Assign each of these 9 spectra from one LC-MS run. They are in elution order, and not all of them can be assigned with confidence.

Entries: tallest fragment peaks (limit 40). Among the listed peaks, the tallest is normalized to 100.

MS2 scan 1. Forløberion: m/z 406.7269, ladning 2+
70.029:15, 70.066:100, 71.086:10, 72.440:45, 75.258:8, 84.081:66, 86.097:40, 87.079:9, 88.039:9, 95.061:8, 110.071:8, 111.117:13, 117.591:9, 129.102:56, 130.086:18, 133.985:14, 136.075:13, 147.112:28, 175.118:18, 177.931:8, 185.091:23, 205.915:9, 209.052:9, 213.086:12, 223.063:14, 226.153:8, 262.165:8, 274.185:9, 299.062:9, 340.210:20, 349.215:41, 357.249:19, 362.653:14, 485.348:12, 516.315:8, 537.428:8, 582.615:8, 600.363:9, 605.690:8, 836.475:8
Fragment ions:
mz,ion
147.112,y1
357.249,y3
485.348,y4
349.215,y6²⁺
213.086,b2
129.102,y1-H2O
130.086,y1-NH3
340.210,y6-H2O²⁺
88.039,a1
185.091,a2
226.153,internal KP
70.066,imm P
84.081,imm K-NH3
86.097,imm L/I
Rank 1: DPDKPLK
Conf.: good, 90%
Precursor mass error: -5.8 ppm | Backbone bonds with an ion: 5 of 6 | From protein: Uncharacterized protein (NITMOv2_3221, A0A0K2GF84) | Order not shown by the fragments: P5-L6

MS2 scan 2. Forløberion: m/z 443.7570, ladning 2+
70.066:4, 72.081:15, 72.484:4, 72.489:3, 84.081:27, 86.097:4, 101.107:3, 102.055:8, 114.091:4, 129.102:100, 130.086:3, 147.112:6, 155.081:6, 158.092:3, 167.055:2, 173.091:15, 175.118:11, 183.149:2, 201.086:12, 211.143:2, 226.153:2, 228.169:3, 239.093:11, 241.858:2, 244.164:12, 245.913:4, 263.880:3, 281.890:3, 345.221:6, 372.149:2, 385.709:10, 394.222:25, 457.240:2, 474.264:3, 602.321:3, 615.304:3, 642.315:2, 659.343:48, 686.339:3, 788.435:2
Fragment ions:
mz,ion
175.118,y1
345.221,y3
474.264,y4
602.321,y5
659.343,y6
394.222,y7²⁺
228.169,b2
158.092,y1-NH3
457.240,y4-NH3
642.315,y6-NH3
385.709,y7-NH3²⁺
211.143,b2-NH3
372.149,internal GQEG
72.081,imm V
84.081,imm K-NH3
86.097,imm L/I
101.107,imm K
102.055,imm E
Rank 1: VKGQEGIR
Conf.: firm, 98%
Precursor mass error: -4.2 ppm | Backbone bonds with an ion: 6 of 7 | From protein: Antitoxin VapB11 (NITMOv2_3725, A0A0K2GHL0) | Order not shown by the fragments: G6-I7

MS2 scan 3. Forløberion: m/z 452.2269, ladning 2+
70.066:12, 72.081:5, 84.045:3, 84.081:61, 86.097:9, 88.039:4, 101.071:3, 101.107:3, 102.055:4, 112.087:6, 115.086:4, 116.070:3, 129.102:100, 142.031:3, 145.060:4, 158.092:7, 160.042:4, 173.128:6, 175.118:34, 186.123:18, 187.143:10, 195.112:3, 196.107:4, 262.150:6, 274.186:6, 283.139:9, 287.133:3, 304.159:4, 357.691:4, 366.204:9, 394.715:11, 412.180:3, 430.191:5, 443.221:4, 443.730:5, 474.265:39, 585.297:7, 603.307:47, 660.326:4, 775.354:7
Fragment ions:
mz,ion
175.118,y1
304.159,y2
474.265,y4
603.307,y5
366.204,y6²⁺
394.715,y7²⁺
430.191,b4
158.092,y1-NH3
287.133,y2-NH3
585.297,y5-H2O
357.691,y6-NH3²⁺
283.139,b3-H2O
412.180,b4-H2O
88.039,a1
145.060,a2
443.221,p-H2O²⁺
186.123,internal GK
84.045,imm E-H2O
84.081,imm K-NH3
86.097,imm L/I
101.107,imm K
102.055,imm E
112.087,imm R-NH3
Rank 1: DGKEGLER
Conf.: good, 90%
Precursor mass error: -7.2 ppm | Backbone bonds with an ion: 6 of 7 | Order not shown by the fragments: G5-L6

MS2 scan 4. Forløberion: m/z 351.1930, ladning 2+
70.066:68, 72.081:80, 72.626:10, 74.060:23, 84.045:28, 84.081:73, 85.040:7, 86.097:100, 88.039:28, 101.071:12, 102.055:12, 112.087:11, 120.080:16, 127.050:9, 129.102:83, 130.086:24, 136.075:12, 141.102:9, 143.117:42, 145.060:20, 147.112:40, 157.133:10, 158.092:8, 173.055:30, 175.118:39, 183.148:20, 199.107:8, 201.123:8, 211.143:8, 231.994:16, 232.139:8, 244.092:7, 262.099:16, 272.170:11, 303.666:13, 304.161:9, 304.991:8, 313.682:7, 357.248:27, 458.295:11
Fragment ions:
mz,ion
147.112,y1
357.248,y3
458.295,y4
173.055,b2
244.092,b3
129.102,y1-H2O
130.086,y1-NH3
88.039,a1
145.060,a2
70.066,imm P
74.060,imm T
84.081,imm K-NH3
86.097,imm L/I
Rank 1: DGATPIK
Conf.: tentative, 60%

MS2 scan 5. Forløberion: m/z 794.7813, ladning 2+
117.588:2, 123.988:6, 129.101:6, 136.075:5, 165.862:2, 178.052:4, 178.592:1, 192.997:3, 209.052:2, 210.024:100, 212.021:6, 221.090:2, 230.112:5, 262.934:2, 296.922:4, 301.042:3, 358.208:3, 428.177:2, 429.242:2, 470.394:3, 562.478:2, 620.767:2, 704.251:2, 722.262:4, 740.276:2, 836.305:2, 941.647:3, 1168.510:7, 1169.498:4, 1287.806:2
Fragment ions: nothing assigned
Rank 1: no confident match

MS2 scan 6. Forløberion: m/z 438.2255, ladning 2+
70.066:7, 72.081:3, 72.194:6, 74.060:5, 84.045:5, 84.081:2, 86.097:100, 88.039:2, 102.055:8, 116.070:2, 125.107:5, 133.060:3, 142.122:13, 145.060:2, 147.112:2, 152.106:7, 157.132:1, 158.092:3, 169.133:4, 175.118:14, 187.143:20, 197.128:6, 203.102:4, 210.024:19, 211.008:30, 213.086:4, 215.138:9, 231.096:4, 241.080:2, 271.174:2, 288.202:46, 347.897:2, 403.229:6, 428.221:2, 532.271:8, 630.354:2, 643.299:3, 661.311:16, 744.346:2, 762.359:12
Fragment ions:
mz,ion
175.118,y1
288.202,y2
403.229,y3
532.271,y4
661.311,y5
762.359,y6
215.138,b2
158.092,y1-NH3
271.174,y2-NH3
643.299,y5-H2O
744.346,y6-H2O
197.128,b2-H2O
187.143,a2
203.102,internal TE-CO
213.086,internal TE-H2O
231.096,internal TE
74.060,imm T
84.045,imm E-H2O
86.097,imm L/I
88.039,imm D
102.055,imm E
Rank 1: LTEEDLR
Conf.: firm, 98%
Precursor mass error: -3.6 ppm | Backbone bonds with an ion: 6 of 6 | From protein: ADP/GDP-polyphosphate phosphotransferase (NITMOv2_3951, A0A0K2GHC4) | Order not shown by the fragments: none

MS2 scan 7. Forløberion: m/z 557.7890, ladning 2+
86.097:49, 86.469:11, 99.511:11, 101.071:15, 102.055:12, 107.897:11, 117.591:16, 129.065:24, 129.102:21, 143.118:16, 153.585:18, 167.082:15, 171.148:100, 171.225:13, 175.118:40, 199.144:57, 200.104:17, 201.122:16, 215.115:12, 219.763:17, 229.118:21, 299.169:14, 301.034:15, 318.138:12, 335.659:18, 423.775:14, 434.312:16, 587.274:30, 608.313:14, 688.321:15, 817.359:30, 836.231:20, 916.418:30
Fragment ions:
mz,ion
175.118,y1
587.274,y5
688.321,y6
817.359,y7
916.418,y8
199.144,b2
335.659,y6-H2O²⁺
171.148,a2
102.055,imm E
Rank 1: VVVETPEGER
Conf.: good, 90%
Precursor mass error: -2.8 ppm | Backbone bonds with an ion: 5 of 9 | From protein: Amine oxidase domain-containing protein (NITMOv2_3613, A0A0K2GGC4) | Order not shown by the fragments: P6-E9

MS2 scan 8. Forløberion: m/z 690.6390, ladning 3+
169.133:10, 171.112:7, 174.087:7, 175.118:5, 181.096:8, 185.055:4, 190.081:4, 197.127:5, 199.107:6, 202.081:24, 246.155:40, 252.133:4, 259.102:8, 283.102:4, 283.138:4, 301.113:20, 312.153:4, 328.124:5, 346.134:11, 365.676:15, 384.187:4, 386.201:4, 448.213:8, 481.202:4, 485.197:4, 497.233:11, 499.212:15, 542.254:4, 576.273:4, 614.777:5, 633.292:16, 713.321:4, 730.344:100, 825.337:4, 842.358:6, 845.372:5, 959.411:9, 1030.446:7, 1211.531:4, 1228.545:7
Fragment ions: nothing assigned
Rank 1: none found

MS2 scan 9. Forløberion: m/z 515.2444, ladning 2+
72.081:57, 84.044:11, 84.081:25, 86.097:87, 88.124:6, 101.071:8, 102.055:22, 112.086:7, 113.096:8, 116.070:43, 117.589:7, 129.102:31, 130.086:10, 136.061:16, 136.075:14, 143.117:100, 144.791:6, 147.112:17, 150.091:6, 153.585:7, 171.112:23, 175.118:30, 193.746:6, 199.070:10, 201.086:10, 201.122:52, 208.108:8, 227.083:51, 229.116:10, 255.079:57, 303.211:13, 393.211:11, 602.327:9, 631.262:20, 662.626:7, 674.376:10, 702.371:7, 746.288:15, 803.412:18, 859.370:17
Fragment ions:
mz,ion
116.070,y1
631.262,y5
746.288,y6
859.370,y7
171.112,b2
143.117,a2
201.122,internal LD-CO
229.116,internal LD
72.081,imm V
84.044,imm E-H2O
86.097,imm L/I
102.055,imm E
112.086,imm R-NH3
Rank 1: AVLDDRDEP
Conf.: fair, 65%

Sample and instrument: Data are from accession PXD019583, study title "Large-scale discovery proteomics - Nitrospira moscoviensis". The sample was taken from Nitrospira moscoviensis. Recorded for this sample: run type: fraction series; strain: M-1; genome: NZ_CP011801.1; material: cells; medium: NOB mineral salts medium with nitrite; setting: membrane bioreactor, steady state; extract: soluble protein fraction, high pH reversed-phase fractionated; fraction: high pH fraction 1. Proteins were digested with trypsin. Measured on Q Exactive.